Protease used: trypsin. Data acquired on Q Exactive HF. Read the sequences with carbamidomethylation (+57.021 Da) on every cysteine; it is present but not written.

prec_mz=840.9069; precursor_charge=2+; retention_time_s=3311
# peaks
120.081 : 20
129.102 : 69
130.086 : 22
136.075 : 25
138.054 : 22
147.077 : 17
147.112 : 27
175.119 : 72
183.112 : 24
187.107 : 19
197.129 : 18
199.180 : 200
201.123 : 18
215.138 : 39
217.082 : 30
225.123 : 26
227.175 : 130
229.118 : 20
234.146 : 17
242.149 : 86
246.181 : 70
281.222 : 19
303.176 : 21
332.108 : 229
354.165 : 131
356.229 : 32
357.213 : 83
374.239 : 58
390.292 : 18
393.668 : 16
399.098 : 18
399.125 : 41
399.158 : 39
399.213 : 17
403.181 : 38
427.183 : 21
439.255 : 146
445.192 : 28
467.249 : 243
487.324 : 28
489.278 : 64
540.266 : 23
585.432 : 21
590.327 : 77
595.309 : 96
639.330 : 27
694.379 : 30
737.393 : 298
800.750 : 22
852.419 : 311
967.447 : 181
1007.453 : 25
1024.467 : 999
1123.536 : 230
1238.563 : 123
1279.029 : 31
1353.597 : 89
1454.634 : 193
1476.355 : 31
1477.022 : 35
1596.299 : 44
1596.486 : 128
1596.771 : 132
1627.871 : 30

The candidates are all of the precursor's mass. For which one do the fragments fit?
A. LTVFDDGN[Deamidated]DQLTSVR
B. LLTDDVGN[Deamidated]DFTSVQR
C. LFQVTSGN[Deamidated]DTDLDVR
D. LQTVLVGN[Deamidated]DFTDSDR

Result: B, LLTDDVGN[Deamidated]DFTSVQR.

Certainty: 99%
Fragment assignments: {"120.081": "immonium F", "175.119": "y1", "187.107": "internal-SV", "197.129": "internal-LT-H2O", "199.180": "a2", "215.138": "internal-LT", "217.082": "internal-TD", "227.175": "b2", "303.176": "y2", "332.108": "internal-TDD", "445.192": "internal-LTDD", "489.278": "y4", "540.266": "b5-H2O", "590.327": "y5", "639.330": "b6-H2O", "737.393": "y6", "852.419": "y7", "967.447": "y8", "1024.467": "y9", "1123.536": "y10", "1238.563": "y11", "1353.597": "y12", "1454.634": "y13"}